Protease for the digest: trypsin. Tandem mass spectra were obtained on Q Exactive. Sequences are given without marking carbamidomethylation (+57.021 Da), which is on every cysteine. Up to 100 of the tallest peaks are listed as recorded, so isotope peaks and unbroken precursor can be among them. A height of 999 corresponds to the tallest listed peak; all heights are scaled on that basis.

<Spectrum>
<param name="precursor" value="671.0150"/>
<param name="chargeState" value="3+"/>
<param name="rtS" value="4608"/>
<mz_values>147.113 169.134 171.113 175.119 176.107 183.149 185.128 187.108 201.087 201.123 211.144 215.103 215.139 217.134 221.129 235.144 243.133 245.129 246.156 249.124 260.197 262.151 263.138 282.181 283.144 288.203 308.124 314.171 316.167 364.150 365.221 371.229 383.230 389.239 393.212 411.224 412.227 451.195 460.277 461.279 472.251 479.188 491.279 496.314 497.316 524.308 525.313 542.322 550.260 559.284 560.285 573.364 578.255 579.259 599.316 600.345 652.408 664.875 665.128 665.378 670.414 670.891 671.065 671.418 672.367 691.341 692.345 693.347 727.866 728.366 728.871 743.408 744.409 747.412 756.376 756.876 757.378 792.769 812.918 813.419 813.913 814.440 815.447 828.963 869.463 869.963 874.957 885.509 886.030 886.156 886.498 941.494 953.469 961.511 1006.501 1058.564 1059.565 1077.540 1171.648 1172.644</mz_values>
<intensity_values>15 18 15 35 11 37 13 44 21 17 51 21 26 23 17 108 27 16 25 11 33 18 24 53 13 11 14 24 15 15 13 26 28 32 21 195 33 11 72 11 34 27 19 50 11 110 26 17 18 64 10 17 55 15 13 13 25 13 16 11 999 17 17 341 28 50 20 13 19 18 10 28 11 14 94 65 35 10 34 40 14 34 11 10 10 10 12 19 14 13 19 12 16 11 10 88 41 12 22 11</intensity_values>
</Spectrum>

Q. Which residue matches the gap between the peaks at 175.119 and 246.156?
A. Delta = 71.037; match: alanine (A) (residue mass 71.037).

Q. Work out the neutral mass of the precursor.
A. 2010.023 Da, calculated as (m/z − 1.00728) × 3.

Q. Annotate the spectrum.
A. y1 +R at 175.119; y2 +A at 246.156; y4 +PE at 472.251; y5 +S at 559.284; y7 +AL at 743.408; y8 +A at 814.440; y9 +F at 961.511; y10 +P at 1058.564; y11 +I at 1171.648; y16(2+) at 874.957; b2 +YV at 263.138; b8 at 953.469; b2-H2O at 245.129; a2 at 235.144; PFA internal at 316.167; PDEH internal at 479.188; PDEHV internal at 578.255; PDEHVI internal at 691.341; y5+i at 560.285; PDEHV internal+i at 579.259; PDEHVI internal+i at 692.345; PDEHVI internal+2i at 693.347; y7+i at 744.409; y8+i at 815.447; y10+i at 1059.565; y11+i at 1172.644

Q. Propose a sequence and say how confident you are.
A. YVPDEHVIPFAALSPEAR
Confidence in the match: almost certain

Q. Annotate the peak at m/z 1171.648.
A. The peak at m/z 1171.648 is the ion y11, which here means the last 11 residues (IPFAALSPEAR), charge 1+.